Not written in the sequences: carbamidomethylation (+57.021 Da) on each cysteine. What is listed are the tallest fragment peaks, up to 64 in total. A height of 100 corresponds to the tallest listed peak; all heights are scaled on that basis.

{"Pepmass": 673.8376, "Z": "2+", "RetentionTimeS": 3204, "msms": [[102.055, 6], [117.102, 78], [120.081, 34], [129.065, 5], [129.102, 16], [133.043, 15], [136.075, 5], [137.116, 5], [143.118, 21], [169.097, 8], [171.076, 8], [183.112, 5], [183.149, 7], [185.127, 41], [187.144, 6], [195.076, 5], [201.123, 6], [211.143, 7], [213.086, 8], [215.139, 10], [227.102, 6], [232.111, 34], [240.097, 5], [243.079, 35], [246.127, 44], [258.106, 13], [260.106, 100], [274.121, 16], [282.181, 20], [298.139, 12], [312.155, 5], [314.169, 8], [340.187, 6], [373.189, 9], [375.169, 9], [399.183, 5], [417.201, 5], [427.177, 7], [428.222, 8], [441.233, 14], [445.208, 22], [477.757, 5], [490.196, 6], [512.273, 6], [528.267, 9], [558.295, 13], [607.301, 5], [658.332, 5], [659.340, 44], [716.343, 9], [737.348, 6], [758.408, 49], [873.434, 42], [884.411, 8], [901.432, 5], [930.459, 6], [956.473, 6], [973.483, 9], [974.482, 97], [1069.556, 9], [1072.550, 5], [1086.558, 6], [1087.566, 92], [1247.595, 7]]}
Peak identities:
y1 +R(+10.01): 185.127
y2 +E: 314.169
y3 +M: 445.208
y4 +I: 558.295
y5 +T: 659.340
y6 +V: 758.408
y7 +D: 873.434
y8 +T: 974.482
y9 +L: 1087.566
y10 +C: 1247.595
b2 +VC: 260.106
b3 +L: 373.189
y8-H2O: 956.473
y9-H2O: 1069.556
a2: 232.111
int. VT-H2O: 183.112
int. LT-CO: 187.144
int. VT: 201.123
int. LT: 215.139
int. CL-CO: 246.127
int. CL: 274.121
int. CLT: 375.169
int. CLTD: 490.196
Imm-E: 102.055
Imm-C(cam): 133.043
Sequence: VCLTDVTIMER(+10.01) (99%)
Modified residues: a heavy SILAC label on R11
Precursor mass error: -0.2 ppm
Share of listed intensity explained: 62%
Bond coverage: 10 of 10
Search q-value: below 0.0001
Protein match: DNA repair protein RAD50 (RAD50, Q92878)
Species: Homo sapiens

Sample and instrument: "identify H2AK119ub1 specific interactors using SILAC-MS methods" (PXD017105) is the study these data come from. The analysed material came from Homo sapiens. The protease here was trypsin. Run on Q Exactive, fragmented with HCD.